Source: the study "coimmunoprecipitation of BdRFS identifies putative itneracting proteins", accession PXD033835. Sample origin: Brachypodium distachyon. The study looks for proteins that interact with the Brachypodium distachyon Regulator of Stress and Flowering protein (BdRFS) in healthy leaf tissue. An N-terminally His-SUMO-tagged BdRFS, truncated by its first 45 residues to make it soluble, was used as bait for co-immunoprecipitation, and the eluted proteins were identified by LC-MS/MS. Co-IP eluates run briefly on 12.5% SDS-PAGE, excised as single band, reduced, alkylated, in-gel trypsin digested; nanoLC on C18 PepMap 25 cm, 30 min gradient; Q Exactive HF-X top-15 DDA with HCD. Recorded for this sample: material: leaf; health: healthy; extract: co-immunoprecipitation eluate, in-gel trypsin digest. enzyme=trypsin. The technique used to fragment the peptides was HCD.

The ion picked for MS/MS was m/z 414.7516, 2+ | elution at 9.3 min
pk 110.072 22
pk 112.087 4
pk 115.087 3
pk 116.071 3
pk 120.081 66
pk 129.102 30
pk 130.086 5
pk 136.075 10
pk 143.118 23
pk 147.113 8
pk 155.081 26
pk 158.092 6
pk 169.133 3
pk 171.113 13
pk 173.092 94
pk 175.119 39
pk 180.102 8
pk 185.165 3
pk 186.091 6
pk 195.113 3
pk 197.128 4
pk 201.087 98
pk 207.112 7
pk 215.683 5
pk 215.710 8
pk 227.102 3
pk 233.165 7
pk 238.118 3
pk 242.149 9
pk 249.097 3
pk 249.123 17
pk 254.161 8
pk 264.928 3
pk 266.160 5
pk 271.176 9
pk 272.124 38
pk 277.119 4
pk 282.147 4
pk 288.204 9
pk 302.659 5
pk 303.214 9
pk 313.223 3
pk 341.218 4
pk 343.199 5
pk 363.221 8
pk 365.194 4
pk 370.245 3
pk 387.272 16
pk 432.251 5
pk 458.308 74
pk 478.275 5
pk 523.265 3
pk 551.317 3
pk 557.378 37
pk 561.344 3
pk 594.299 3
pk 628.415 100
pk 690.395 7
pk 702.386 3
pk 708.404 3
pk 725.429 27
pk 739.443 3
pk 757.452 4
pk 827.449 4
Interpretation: AEAVAVLR
P(correct): 99%
Modifications: none
Molecular formula: C36H65N11O11
Precursor mass error: +2.6 ppm
Explained intensity: 61%
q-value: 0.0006
Observed mass: 827.489 Da
Marked peaks: 112.087 immonium R-17; 143.118 internal AV-28; 158.092 y1-17; 171.113 internal AV; 173.092 a2; 175.119 y1; 201.087 b2; 242.149 internal AVA; 271.176 y2-17; 272.124 b3; 288.204 y2; 341.218 internal AVAV; 370.245 y3-17; 387.272 y3; 458.308 y4; 557.378 y5; 628.415 y6; 739.443 y7-18; 757.452 y7